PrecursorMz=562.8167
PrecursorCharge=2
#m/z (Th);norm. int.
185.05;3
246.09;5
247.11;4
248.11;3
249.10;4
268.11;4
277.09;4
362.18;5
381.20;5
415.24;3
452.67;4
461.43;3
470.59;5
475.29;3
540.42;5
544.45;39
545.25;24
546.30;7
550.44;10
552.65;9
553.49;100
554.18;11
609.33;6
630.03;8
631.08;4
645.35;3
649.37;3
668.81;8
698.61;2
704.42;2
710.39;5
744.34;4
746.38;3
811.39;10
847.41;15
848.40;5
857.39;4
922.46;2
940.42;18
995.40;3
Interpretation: AIETTDIISR[Label:13C(6)] 0.99
Modified residues: a heavy SILAC label on R10; Formula: C41[13C]6H83N13O18; Calculated monoisotopic mass: 1123.6180 Da; Error: +0.7 ppm; Protein match: Serine/threonine-protein phosphatase PGAM5, mitochondrial (PGAM5, Q96HS1); Residues: 153-162
Fragment ions: 185.05 b2 | 268.11 y2 | 381.20 y3 | 415.24 b4 | 553.49 prec-H2O(2+) | 609.33 y5 | 710.39 y6 | 744.34 b7 | 811.39 y7 | 857.39 b8 | 922.46 y8-H2O | 940.42 y8

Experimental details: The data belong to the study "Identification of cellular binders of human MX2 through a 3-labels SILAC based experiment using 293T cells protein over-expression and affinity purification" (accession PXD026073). The biological source of the sample is Homo sapiens. The sample: strain: 293T; material: cell lysate; extract: streptavidin affinity purification. Protease for the digest: trypsin. Instrument: LTQ Orbitrap Velos. Expect fragment mass errors of up to 0.5 m/z.